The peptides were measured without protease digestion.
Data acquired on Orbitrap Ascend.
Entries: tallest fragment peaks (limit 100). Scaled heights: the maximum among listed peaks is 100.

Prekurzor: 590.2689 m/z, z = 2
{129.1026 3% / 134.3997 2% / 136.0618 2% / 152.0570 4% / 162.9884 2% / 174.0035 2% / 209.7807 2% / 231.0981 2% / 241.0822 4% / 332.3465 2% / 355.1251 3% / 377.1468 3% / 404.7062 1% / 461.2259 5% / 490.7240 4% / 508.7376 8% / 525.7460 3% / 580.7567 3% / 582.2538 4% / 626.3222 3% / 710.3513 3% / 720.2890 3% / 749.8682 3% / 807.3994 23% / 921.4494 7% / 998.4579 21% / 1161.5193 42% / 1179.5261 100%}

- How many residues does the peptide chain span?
  Number of residues: 9.

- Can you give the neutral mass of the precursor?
  1178.523 Da, from (m/z − 1.00728) × 2.

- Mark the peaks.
  y4 at 582.2538, y5 +K at 710.3513, y6 +P at 807.3994, y7 +N at 921.4494, y7++ at 461.2259, y8++ +E at 525.7460, b8 at 998.4579, b2-H2O at 241.0822, b3-H2O at 355.1251, b8-H2O++ at 490.7240, a2 at 231.0981, parent at 1179.5261

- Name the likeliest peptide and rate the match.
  {"EENPKREDY": "firm, 99%"}

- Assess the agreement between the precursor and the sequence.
  Since the calculated m/z is 590.2675, the error works out to +2.4 ppm.

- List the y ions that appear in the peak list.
  y4, y5, y6, y7 and y8.